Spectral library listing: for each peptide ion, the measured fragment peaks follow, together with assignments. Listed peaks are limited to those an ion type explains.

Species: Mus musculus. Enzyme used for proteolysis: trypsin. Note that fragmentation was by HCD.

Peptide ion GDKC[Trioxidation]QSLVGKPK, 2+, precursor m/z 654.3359
101.107, 4 <K immonium> / 129.102, 85 <y1-H2O> / 130.086, 10 <y1-NH3> / 147.113, 23 <y1> / 226.155, 18 <y2-H2O> /
244.165, 100 <y2> / 282.179, 8 <internal-SLV-H2O> / 283.139, 9 <b3-H2O> / 285.191, 10 <internal-VGK> / 300.192, 5 <internal-SLV> /
301.150, 6 <b3> / 372.257, 12 <y3> / 429.281, 69 <y4> / 452.143, 6 <b4> / 528.351, 38 <y5> /
568.312, 5 <y10++> / 580.202, 10 <b5> / 641.428, 6 <y6> / 645.828, 6 <parent-NH3++> / 667.232, 7 <b6> /
728.466, 23 <y7> / 780.307, 7 <b7> / 856.521, 5 <y8> / 879.375, 6 <b8> / 1007.507, 11 <y9>
Estimated probability: 90%